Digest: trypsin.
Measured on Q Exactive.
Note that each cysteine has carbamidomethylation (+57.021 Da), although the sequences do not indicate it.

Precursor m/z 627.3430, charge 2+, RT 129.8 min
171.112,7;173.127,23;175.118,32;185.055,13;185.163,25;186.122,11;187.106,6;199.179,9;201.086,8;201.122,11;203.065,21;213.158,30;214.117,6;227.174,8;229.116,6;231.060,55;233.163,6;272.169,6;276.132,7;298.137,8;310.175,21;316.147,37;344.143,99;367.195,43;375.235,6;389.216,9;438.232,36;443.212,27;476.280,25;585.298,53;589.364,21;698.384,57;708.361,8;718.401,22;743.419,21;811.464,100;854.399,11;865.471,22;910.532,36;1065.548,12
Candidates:
1) DDLVIIFAGYK | 0.99
PTMs: none
Calculated monoisotopic mass: 1252.6703 Da
Explained intensity: 72%
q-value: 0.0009
Order taken from the database: Y10-K11
Annotation: 310.175 y(2) | 367.195 y(3) | 438.232 y(4) | 585.298 y(5) | 698.384 y(6) | 811.464 y(7) | 910.532 y(8) | 231.060 b(2) | 344.143 b(3) | 443.212 b(4) | 203.065 a(2) | 316.147 a(3) | 185.163 int. LV-CO | 199.179 int. II-CO | 201.122 int. DL-CO | 213.158 int. LV | 227.174 int. II | 229.116 int. DL | 276.132 int. FAG | 389.216 int. IFAG